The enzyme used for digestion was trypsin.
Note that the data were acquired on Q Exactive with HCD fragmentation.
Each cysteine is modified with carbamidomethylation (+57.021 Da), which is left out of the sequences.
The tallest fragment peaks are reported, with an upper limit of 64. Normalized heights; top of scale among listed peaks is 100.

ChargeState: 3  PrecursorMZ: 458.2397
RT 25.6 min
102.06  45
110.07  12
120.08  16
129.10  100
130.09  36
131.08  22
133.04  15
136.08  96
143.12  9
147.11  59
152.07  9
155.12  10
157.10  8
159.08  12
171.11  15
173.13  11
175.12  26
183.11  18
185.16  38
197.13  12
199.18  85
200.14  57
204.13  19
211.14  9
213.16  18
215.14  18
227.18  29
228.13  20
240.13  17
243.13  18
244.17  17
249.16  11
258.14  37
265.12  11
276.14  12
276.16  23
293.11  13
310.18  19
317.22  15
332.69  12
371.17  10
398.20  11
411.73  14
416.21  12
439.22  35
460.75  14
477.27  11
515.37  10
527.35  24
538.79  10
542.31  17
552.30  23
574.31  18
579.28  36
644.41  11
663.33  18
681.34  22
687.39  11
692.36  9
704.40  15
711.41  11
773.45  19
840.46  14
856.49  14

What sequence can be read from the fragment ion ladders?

Converting the precursor at m/z 458.2397 (3+) to neutral mass gives 1371.697 Da.

For the y series, read from the C-terminus and start from water plus a proton (19.018):
y1 147.11: +128.09 = K
y2 276.16: +129.05 = E
y3 439.22: +163.06 = Y
y4 552.30: +113.08 = L/I
y5 681.34: +129.04 = E
From the last y ion to the whole peptide (MH+): 691.36 = a gap (residues unknown)

Take a proton (1.007) as the start and read the b series from the N-terminus:
b2 159.08: +158.07 = a mass that would fit A + S, or G + T
b4 416.21: +257.13 = a mass that would fit A + W, or E + K, or R + T
b5 579.28: +163.07 = Y
b6 692.36: +113.08 = L/I

From these steps alone: [158.07][257.13]YLELYEK. Any L could be I.

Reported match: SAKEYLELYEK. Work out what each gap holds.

158.07 Da is SA, whose residues add up to 158.069.
257.13 Da is KE, whose residues add up to 257.138.
The peptide's calculated mass is 1371.692 Da.

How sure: almost certain
Peaks accounted for:
129.10: y1-H2O
136.08: imm(Y)
147.11: y1
102.06: imm(E)
258.14: y2-H2O
130.09: y1-NH3
579.28: b5
439.22: y3
552.30: y4
276.16: y2
681.34: y5
131.08: a2
663.33: y5-H2O
159.08: b2
416.21: b4
398.20: b4-H2O
692.36: b6